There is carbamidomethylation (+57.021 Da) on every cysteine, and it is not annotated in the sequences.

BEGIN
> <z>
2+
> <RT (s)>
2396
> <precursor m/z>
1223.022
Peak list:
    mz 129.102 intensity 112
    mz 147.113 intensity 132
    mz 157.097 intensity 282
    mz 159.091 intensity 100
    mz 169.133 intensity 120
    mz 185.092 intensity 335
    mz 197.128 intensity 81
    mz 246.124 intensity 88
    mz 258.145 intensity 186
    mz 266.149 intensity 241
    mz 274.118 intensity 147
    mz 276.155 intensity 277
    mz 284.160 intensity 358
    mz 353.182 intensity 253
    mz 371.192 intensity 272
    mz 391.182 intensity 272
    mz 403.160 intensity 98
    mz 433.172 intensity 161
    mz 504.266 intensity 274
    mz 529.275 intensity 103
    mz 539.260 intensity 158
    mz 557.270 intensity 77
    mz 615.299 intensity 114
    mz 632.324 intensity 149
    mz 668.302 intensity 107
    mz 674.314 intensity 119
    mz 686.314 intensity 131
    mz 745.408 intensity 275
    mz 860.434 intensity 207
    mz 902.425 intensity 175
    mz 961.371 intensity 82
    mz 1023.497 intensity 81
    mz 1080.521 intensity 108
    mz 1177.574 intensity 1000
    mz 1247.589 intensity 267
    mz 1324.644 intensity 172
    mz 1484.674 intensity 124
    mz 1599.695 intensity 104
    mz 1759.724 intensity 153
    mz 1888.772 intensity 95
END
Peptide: SPVSWECDCFPGYDLQLDEK
Certainty: 99%
Competing matches: none
Mods: only the fixed ones | Elemental formula: C107H153N25O37S2 | Organism: Homo sapiens | Measured neutral mass: 2444.029 Da | Residues whose order the peaks leave open: S1-P2
Annotated peaks:
147.113  y1
276.155  y2
391.182  y3
504.266  y4
632.324  y5
745.408  y6
860.434  y7
1023.497  y8
1080.521  y9
1177.574  y10
1324.644  y11
1484.674  y12
1599.695  y13
1759.724  y14
1888.772  y15
185.092  b2
284.160  b3
371.192  b4
557.270  b5
686.314  b6
961.371  b8
129.102  y1-18
258.145  y2-18
615.299  y5-17
266.149  b3-18
353.182  b4-18
539.260  b5-18
668.302  b6-18
157.097  a2
529.275  a5
169.133  internal PV-28
197.128  internal PV
246.124  internal SW-28
274.118  internal SW
403.160  internal SWE
433.172  internal PGYD
674.314  internal PGYDLQ
159.091  immonium W

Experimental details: The sample is from Homo sapiens. Fragmentation = HCD.